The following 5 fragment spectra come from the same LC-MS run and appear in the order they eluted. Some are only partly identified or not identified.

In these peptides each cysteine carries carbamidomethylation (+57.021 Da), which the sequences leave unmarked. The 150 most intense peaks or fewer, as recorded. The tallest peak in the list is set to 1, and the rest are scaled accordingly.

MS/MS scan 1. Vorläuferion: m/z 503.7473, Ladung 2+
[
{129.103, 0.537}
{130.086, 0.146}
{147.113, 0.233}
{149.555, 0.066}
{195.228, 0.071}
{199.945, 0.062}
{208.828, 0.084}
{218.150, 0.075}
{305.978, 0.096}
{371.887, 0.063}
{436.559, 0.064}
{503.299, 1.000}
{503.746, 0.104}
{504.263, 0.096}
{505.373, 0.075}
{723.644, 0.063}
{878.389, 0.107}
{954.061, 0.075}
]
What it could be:
- KCEEEIAK: good
Mods: only the fixed ones
Calculated monoisotopic mass: 1005.4801 Da
Explained intensity: 40%
Measured neutral mass: 1005.480 Da
Ions assigned:
mz,ion
129.103,y1-H2O
130.086,y1-NH3
147.113,y1
218.150,y2
503.746,p++
878.389,y7

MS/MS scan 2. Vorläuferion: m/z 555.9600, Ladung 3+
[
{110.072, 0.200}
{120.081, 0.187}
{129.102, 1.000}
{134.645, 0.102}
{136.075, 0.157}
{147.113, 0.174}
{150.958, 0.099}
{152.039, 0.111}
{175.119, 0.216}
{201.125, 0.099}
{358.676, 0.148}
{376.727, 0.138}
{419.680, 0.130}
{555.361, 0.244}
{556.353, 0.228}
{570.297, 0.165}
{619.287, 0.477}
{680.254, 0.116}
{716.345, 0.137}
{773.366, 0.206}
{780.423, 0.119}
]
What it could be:
- VGERQPLLGPPESMR: good
Mods: none
Calculated monoisotopic mass: 1664.8668 Da
Explained intensity: 55%
Measured neutral mass: 1664.858 Da
Ions assigned:
mz,ion
129.102,a2
175.119,y1
358.676,y6++
570.297,b5
619.287,y5
716.345,y6
773.366,y7
780.423,b7

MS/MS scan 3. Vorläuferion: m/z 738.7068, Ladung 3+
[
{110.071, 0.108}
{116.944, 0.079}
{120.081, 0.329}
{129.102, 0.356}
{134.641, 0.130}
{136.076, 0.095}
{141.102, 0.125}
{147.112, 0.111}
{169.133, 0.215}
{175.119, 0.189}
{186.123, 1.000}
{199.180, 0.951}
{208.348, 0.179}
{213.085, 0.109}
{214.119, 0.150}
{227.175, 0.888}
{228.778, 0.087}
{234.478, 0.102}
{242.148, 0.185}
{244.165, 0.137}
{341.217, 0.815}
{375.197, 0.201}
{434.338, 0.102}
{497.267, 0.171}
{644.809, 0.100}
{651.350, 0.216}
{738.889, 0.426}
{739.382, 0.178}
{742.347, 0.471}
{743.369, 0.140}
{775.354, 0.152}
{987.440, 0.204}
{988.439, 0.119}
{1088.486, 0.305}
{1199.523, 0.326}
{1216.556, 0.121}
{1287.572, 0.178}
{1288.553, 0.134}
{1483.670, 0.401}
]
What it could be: not identified
Measured neutral mass: 2213.099 Da

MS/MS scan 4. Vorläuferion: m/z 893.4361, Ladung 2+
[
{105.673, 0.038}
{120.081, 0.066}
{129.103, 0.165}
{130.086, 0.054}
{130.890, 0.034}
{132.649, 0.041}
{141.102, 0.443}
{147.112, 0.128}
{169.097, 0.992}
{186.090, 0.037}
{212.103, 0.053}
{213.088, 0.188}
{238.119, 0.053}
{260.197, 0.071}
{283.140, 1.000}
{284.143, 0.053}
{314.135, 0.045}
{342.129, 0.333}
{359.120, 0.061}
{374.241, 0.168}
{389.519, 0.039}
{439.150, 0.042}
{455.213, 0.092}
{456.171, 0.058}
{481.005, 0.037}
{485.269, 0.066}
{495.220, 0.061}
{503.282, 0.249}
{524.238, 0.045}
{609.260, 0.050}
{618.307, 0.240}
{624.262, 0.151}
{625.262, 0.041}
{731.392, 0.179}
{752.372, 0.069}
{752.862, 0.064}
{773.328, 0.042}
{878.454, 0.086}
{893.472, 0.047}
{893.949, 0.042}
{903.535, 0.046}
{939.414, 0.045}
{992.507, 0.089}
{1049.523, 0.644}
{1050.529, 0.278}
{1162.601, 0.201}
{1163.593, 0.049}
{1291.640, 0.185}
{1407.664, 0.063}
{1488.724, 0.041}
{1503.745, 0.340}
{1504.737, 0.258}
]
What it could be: none found
Measured neutral mass: 1784.858 Da

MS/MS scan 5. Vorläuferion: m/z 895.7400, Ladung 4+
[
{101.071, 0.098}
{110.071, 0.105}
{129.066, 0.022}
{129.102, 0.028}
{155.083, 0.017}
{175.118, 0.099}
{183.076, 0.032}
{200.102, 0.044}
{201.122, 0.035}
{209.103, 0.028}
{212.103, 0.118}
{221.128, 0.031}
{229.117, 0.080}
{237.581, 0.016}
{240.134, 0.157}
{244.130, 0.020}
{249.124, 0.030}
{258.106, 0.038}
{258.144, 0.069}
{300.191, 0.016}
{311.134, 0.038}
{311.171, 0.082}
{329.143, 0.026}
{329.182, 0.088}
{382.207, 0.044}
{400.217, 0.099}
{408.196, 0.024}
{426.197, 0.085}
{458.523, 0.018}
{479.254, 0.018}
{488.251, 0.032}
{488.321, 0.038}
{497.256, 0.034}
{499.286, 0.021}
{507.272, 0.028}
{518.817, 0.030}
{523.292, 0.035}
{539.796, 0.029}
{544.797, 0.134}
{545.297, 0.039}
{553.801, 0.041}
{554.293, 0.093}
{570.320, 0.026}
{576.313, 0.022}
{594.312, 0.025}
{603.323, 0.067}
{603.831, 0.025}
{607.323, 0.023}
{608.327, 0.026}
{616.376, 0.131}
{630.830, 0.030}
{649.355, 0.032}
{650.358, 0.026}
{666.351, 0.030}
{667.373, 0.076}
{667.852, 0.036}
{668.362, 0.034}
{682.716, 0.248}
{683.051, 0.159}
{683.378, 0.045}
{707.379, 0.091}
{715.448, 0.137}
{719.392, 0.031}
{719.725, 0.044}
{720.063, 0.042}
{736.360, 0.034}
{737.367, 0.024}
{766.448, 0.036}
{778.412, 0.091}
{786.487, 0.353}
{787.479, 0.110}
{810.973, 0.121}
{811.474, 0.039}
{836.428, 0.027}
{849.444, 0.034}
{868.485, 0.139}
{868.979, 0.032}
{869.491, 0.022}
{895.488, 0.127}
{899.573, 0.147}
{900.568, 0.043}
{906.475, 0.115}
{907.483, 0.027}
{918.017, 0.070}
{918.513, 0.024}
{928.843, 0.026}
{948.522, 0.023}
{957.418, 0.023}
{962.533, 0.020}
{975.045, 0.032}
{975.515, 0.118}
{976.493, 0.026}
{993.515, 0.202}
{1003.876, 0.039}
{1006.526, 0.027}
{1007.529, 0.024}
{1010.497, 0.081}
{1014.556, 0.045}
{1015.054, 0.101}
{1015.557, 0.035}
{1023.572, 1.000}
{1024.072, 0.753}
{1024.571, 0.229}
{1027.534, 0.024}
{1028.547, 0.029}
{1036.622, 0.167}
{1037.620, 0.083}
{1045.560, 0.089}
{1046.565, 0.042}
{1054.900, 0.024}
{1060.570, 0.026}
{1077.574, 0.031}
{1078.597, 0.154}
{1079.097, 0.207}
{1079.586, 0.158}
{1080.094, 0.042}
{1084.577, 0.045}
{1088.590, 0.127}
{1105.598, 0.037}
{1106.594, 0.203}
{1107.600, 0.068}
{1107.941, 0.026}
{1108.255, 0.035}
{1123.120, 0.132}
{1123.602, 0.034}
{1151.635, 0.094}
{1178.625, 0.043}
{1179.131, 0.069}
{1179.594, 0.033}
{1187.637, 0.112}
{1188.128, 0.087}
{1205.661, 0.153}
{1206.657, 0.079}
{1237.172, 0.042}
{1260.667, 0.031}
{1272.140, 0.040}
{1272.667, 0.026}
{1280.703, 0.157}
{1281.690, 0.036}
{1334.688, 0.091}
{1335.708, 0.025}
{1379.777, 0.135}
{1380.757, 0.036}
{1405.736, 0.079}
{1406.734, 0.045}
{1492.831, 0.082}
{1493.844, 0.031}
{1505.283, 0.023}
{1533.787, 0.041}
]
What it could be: no peptide assigned
Measured neutral mass: 3578.931 Da
Several fragments fit a peptide of similar m/z: GSLAAVAHAQSLVEAQPNVDKLVEDHLAVQSLIR, 4+, precursor 895.49. Ions: y1 175.118, b3 258.144, b4 329.182, b5 400.217, y4 488.321, b6 499.286, y5 616.376, b8 707.379, y6 715.448, y7 786.487, y8 899.573, b10 906.475, b11 993.515, y9 1036.622, b12 1106.594, b13 1205.661, y11 1280.703, b15 1405.736

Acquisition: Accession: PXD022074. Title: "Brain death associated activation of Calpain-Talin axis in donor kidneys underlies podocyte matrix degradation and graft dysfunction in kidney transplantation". Source organism: Homo sapiens. The study asks whether proteolytic degradation of podocyte cytoskeletal proteins in kidneys donated after brain death relates to post-transplant graft dysfunction. Pooled donor kidney biopsies from suboptimal and good outcome groups were separated by SDS-PAGE, and gel lanes were cut into slices for protein topography and migration analysis (PROTOMAP). Each pool was run in two aliquot lanes. Biopsies homogenised in RIPA with inhibitors; pools of five per outcome separated by SDS-PAGE, lanes cut into horizontal slices, in-gel reduction, alkylation and trypsin digestion; nano-UHPLC-MS/MS on Q Exactive HF, label-free. The sample: run type: fraction series; material: kidney cortex biopsy, pooled; fraction: gel slice 07. Enzyme used for proteolysis: trypsin. What were the spectra measured on? Q Exactive HF.